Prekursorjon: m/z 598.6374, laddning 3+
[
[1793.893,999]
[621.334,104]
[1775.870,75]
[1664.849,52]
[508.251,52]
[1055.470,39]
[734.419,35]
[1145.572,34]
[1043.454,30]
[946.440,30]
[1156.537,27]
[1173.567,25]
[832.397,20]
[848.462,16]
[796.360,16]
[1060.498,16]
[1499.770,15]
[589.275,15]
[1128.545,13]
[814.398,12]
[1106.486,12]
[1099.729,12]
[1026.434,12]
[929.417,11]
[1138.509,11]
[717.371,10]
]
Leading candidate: ERAMTKDNNLLGRFE
Estimated confidence: near certain, 99%
Molecular formula: C75H124N24O25S; Theoretical neutral mass: 1792.8890 Da; Precursor error: +0.8 ppm; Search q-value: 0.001; Neutral mass: 1792.890 Da; Residues whose order the peaks leave open: R2-T5, G12-R13, F14-E15
Peaks accounted for: y4 (508.25); b5 (589.28); y5 (621.33); b6 (717.37); y6 (734.42); b7 (832.40); y7 (848.46); b8-17 (929.42); b8 (946.44); b9-17 (1043.45); a10 (1145.57); b10-17 (1156.54); b10 (1173.57); b13 (1499.77); y14 (1664.85); prec (1793.89)

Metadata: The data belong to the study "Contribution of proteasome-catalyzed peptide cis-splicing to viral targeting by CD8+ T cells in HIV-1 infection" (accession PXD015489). Organism of origin: Homo sapiens. Conditions of this sample: strain: C8166; material: T cell line cells; treatment: uninfected; extract: HLA class I-bound peptides (W6/32 immunoprecipitation). Peptides analyzed as is, no protease digest. Source instrument: Orbitrap Fusion Lumos.